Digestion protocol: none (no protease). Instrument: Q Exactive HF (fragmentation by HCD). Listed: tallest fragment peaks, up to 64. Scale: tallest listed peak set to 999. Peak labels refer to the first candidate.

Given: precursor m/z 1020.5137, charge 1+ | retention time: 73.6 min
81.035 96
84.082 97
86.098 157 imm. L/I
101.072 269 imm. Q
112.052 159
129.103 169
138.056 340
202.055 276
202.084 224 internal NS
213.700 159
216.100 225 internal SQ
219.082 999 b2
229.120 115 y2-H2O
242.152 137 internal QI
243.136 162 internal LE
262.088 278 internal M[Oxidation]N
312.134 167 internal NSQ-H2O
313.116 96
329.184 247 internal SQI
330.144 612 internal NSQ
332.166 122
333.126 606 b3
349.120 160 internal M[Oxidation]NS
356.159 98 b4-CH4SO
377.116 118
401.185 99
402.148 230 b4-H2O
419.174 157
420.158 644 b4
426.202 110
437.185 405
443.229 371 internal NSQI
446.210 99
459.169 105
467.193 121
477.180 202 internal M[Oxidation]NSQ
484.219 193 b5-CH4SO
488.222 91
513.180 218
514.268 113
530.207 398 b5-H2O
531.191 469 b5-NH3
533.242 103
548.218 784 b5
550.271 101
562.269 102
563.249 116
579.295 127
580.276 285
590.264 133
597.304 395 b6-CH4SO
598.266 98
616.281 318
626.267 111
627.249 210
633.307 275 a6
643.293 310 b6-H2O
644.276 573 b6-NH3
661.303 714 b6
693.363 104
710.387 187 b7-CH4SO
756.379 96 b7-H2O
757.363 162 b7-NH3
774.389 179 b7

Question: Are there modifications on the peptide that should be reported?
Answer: Yes. Mods: oxidation on M2.

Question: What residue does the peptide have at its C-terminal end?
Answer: V, valine.

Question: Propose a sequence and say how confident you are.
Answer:
1) AM[Oxidation]NSQILEV | confident, 99%